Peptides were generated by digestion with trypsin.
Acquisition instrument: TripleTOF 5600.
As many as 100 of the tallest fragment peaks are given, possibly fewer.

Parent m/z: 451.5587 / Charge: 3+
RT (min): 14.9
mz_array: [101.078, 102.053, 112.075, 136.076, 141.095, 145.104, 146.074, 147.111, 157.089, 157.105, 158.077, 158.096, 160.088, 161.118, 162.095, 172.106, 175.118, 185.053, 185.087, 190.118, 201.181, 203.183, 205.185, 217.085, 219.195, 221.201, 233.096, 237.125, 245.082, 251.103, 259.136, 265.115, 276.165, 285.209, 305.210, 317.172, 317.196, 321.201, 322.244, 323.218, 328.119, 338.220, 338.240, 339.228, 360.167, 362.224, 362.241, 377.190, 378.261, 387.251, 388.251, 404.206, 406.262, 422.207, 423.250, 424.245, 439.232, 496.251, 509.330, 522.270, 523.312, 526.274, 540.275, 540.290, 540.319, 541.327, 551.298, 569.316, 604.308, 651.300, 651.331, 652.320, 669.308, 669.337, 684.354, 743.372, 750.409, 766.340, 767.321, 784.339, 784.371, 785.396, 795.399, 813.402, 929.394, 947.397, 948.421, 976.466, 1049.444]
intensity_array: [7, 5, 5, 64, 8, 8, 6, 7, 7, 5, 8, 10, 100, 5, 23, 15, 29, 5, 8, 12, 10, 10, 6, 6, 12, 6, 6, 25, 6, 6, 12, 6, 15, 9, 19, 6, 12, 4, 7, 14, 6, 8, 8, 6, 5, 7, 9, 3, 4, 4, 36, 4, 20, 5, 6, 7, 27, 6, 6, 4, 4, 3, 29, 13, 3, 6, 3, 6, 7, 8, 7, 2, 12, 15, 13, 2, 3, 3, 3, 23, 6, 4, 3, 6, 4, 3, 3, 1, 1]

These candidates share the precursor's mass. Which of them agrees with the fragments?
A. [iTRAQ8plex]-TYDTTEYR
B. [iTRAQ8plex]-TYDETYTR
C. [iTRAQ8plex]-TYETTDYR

Candidate B, [iTRAQ8plex]-TYDETYTR. Number of matched b and y ions: 8 for A, 11 for B and 5 for C.

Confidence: 99%
Identified fragments:
immonium E 102.053
immonium Y 136.076
y1 175.118
y2-NH3 259.136
y2 276.165
intact tag 305.210
a1 378.261
b1 406.262
y3-NH3 422.207
y3 439.232
y4-H2O 522.270
y4 540.275
a2 541.327
b2 569.316
y5-H2O 651.300
y5 669.308
b3 684.354
y6-H2O 766.340
y6-NH3 767.321
y6 784.339
a4 785.396
b4 813.402
y7-H2O 929.394
y7 947.397